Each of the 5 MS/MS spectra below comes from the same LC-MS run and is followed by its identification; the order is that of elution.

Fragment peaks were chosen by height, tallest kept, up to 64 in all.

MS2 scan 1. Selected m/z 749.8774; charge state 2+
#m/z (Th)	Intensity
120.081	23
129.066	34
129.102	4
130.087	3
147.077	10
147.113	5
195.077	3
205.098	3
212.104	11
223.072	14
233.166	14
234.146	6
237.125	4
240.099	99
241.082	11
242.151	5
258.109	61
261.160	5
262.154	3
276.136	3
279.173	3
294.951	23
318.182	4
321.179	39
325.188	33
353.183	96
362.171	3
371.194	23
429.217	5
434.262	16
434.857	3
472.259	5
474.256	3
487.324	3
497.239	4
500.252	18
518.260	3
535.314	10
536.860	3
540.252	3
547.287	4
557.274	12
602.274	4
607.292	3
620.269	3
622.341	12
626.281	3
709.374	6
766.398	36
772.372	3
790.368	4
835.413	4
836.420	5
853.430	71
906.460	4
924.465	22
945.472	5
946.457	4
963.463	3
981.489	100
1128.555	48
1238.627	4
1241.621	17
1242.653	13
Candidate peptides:
1. EQLFGASGSSTISSK (prob. 99%)
Mods: none
Protein: Lebercilin (LCA5, Q86VQ0)
Species: Homo sapiens
Matched peaks:
147.11 → y1
234.15 → y2
321.18 → y3
434.26 → y4
535.31 → y5
622.34 → y6
709.37 → y7
766.40 → y8
853.43 → y9
924.47 → y10
981.49 → y11
1128.56 → y12
258.11 → b2
371.19 → b3
518.26 → b4
790.37 → b8
129.10 → y1-18
130.09 → y1-17
835.41 → y9-18
906.46 → y10-18
240.10 → b2-18
241.08 → b2-17
353.18 → b3-18
500.25 → b4-18
557.27 → b5-18
772.37 → b8-18
129.07 → internal GA
205.10 → internal FG
233.17 → internal LF-28
242.15 → internal QL
261.16 → internal LF
276.14 → internal FGA
318.18 → internal LFG
120.08 → imm(F)

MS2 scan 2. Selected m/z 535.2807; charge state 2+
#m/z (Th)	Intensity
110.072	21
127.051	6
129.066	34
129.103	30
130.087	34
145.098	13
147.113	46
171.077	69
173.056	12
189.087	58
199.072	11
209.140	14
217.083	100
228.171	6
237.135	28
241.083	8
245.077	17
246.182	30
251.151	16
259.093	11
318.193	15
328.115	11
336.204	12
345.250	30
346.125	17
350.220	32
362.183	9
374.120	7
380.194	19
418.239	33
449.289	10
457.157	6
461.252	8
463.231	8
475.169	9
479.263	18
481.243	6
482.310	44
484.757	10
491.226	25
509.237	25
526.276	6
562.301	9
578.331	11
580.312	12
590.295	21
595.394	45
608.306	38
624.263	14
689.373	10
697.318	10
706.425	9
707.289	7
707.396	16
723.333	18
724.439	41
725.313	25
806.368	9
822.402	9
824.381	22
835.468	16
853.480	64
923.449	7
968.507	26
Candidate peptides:
1. TDEELHVVK (prob. 99%)
Mods: none
Protein: Lebercilin (LCA5, Q86VQ0)
Species: Homo sapiens
Matched peaks:
147.11 → y1
246.18 → y2
345.25 → y3
482.31 → y4
595.39 → y5
724.44 → y6
853.48 → y7
968.51 → y8
484.76 → y8^2
217.08 → b2
346.13 → b3
475.17 → b4
725.31 → b6
824.38 → b7
923.45 → b8
129.10 → y1-18
130.09 → y1-17
228.17 → y2-18
706.43 → y6-18
835.47 → y7-18
418.24 → y7-18^2
199.07 → b2-18
328.12 → b3-18
457.16 → b4-18
806.37 → b7-18
189.09 → a2
697.32 → a6
526.28 → p-18^2
209.14 → internal HV-28
237.14 → internal HV
241.08 → internal EE-18
245.08 → internal DE
251.15 → internal LH
259.09 → internal EE
336.20 → internal HVV
350.22 → internal LHV
362.18 → internal ELH-18
374.12 → internal DEE
380.19 → internal ELH
449.29 → internal LHVV
479.26 → internal ELHV
509.24 → internal EELH
110.07 → imm(H)

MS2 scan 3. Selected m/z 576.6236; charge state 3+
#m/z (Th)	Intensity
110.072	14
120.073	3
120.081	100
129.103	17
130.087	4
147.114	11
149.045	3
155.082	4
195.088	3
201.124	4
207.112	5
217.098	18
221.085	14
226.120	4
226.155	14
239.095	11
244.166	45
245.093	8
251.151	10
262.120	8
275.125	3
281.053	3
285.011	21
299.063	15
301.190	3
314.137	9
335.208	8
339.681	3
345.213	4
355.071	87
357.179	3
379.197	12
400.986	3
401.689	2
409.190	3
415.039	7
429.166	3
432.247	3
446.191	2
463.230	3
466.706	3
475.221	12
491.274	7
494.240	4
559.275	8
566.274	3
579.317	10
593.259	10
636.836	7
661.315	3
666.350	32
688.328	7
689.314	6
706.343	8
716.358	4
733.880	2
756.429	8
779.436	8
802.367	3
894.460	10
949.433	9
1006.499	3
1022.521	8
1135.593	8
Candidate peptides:
1. FNGHHLQDISFSTPK (prob. 99%)
Mods: none
Protein: Lebercilin (LCA5, Q86VQ0)
Species: Homo sapiens
Matched peaks:
147.11 → y1
244.17 → y2
345.21 → y3
432.25 → y4
579.32 → y5
666.35 → y6
779.44 → y7
894.46 → y8
1022.52 → y9
636.84 → y11^2
733.88 → y13^2
262.12 → b2
593.26 → b5
706.34 → b6
949.43 → b8
475.22 → b8^2
129.10 → y1-18
130.09 → y1-17
226.16 → y2-18
245.09 → b2-17
688.33 → b6-18
689.31 → b6-17
409.19 → b7-17^2
466.71 → b8-17^2
566.27 → b10-18^2
195.09 → internal GH
201.12 → internal IS
251.15 → internal HL
275.13 → internal HH
357.18 → internal LQD
446.19 → internal NGHH
494.24 → internal HLQD
110.07 → imm(H)
120.08 → imm(F)

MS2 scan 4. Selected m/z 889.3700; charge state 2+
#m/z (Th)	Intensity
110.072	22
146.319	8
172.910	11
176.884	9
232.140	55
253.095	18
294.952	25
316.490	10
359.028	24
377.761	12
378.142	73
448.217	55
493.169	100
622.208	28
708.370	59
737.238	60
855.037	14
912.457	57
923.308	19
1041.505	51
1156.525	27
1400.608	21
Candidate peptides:
1. [Gln->pyro-Glu]-QEHDEDEGFFLSEGR (prob. 99%)
Mods: cyclisation to pyroglutamate on the N-terminus
Protein: Lebercilin (LCA5, Q86VQ0)
Species: Homo sapiens
Matched peaks:
232.14 → y2
448.22 → y4
708.37 → y6
912.46 → y8
1041.51 → y9
1156.53 → y10
1400.61 → y12
378.14 → b3
493.17 → b4
622.21 → b5
737.24 → b6
923.31 → b8
253.10 → internal HD
110.07 → imm(H)

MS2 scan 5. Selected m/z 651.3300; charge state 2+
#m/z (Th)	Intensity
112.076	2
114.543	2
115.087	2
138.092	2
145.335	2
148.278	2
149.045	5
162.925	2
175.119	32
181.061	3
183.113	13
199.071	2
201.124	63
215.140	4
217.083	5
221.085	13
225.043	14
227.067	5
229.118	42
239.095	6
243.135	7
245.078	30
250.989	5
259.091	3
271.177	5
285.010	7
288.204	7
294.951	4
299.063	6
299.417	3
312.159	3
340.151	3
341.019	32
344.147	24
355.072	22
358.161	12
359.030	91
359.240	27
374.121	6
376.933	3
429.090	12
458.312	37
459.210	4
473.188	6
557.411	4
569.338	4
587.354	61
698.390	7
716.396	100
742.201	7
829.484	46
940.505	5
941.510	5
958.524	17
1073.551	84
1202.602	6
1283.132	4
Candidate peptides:
1. VEDEIEEVALR (prob. 90%)
Mods: none
Protein: Lebercilin (LCA5, Q86VQ0)
Species: Homo sapiens
Matched peaks:
175.12 → y1
288.20 → y2
359.24 → y3
458.31 → y4
587.35 → y5
716.40 → y6
829.48 → y7
958.52 → y8
1073.55 → y9
1202.60 → y10
229.12 → b2
344.15 → b3
473.19 → b4
271.18 → y2-17
569.34 → y5-18
698.39 → y6-18
940.51 → y8-18
201.12 → a2
215.14 → internal EI-28
217.08 → internal ED-28
227.07 → internal ED-18
243.14 → internal EI
245.08 → internal ED
259.09 → internal EE
340.15 → internal DEI-18
358.16 → internal DEI
374.12 → internal EDE
941.51 → y8-18+i

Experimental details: Sample from Homo sapiens. MS/MS fragmentation: HCD.